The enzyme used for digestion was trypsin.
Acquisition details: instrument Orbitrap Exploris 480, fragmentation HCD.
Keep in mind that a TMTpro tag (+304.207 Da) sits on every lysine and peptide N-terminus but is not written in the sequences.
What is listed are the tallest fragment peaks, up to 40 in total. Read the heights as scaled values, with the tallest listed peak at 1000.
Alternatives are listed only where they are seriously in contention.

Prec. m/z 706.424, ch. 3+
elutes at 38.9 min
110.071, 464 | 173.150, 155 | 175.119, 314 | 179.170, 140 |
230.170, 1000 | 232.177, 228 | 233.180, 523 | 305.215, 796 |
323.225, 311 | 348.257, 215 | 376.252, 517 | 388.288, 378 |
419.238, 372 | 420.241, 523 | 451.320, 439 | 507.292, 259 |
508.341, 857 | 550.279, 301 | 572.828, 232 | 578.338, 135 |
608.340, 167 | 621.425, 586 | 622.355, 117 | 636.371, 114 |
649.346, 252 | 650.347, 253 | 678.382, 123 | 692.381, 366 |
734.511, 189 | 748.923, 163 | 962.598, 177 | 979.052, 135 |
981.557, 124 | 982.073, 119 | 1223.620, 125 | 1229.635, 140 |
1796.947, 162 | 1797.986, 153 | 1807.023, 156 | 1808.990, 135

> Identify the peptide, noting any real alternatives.
AMTKDNNLLGK
Confidence: confident

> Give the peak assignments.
{"508.341": "y2", "305.215": "cleaved tag", "621.425": "y3", "376.252": "b1", "451.320": "y1", "692.381": "b7++", "507.292": "b2", "348.257": "a1", "734.511": "y4", "962.598": "y6", "608.340": "b3", "748.923": "b8++", "578.338": "b5++"}

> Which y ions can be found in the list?
y1, y2, y3, y4 and y6.

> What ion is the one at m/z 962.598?
The peak at m/z 962.598 is assigned to y6, which represents the last 6 residues (NNLLGK), charge 1+.